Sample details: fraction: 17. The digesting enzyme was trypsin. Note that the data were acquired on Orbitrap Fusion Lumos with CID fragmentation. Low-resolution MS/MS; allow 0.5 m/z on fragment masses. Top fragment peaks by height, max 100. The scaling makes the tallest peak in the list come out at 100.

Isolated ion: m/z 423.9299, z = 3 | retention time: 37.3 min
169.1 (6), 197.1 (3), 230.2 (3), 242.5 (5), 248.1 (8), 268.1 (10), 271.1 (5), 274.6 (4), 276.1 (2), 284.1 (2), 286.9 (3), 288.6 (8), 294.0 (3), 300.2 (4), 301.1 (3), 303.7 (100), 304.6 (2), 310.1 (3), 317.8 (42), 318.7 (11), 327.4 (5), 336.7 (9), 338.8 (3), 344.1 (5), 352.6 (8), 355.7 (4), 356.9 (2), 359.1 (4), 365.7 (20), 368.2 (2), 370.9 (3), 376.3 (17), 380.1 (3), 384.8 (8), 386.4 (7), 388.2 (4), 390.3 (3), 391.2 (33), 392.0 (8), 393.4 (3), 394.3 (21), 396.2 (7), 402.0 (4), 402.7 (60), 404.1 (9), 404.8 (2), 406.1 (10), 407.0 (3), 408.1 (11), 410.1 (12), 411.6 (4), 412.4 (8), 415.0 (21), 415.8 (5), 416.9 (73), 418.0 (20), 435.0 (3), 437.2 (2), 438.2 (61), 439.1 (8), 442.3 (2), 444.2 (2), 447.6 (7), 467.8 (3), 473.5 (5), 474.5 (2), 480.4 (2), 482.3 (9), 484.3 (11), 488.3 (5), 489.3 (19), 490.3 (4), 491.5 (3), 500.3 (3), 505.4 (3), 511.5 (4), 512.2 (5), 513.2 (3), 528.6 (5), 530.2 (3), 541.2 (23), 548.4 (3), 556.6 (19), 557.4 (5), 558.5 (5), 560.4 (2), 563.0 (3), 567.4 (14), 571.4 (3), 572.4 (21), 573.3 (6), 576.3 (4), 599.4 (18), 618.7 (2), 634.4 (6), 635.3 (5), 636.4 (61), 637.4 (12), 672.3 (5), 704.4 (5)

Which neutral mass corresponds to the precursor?
By the relation M = (m/z − 1.00728) × 3, M is 1268.768 Da.

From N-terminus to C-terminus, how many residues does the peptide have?
It has 7 residues.

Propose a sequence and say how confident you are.
1. (tmt)-AHPVM(ox)LK(tmt) | almost certain

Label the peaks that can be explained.
268.1 is b3^2+, 317.8 is b4^2+, 376.3 is y1, 391.2 is b5^2+, 416.9 is y5^2+, 438.2 is b2, 439.1 is b2 iso1, 489.3 is y2, 490.3 is y2 iso1, 634.4 is b4, 636.4 is y3, 637.4 is y3 iso1

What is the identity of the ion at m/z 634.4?
Peak at m/z 634.4, assigned b4: the first 4 residues (AHPV), charge 1+.

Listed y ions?
y1, y2, y3 and y5.

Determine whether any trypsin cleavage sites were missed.
No missed cleavages.